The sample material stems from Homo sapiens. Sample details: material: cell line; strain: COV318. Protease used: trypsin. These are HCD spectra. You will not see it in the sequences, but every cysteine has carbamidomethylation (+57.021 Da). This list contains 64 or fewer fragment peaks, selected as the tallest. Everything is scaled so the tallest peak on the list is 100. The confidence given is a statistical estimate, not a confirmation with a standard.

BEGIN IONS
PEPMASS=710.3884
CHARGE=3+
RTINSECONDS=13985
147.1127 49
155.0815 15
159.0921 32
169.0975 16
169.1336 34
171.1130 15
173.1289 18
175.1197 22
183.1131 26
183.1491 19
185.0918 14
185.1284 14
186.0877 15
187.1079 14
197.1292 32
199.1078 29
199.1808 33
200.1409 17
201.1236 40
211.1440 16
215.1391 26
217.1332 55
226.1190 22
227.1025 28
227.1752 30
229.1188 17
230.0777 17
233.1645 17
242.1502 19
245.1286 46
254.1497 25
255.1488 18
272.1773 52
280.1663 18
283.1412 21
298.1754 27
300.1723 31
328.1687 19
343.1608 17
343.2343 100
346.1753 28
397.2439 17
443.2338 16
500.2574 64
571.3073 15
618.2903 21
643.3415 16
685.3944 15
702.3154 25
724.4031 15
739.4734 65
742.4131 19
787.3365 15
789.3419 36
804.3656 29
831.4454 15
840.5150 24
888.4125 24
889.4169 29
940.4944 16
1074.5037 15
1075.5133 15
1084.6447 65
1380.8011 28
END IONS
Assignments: 147.11 = y1+ +K, 343.23 = y3+ +PV, 739.47 = y7+, 840.52 = y8+ +T, 1084.64 = y10+ +PF, 300.17 = b2+ +WI, 804.37 = b6+, 787.34 = b6-NH3+, 272.18 = a2+, 280.17 = internal PSL-H2O, 298.18 = internal PSL, 328.17 = internal PFT-H2O, 343.16 = internal DNL, 346.18 = internal PFT, 397.24 = internal PSLV, 643.34 = internal PFTPSL, 159.09 = imm. W
First choice: WIFQDNLQPFTPSLVPVK
Estimated probability: 0.90
Mods: none
Calculated mass: 2128.1357 Da
Error: +3.6 ppm
Intensity explained: 36%
Taxon: Homo sapiens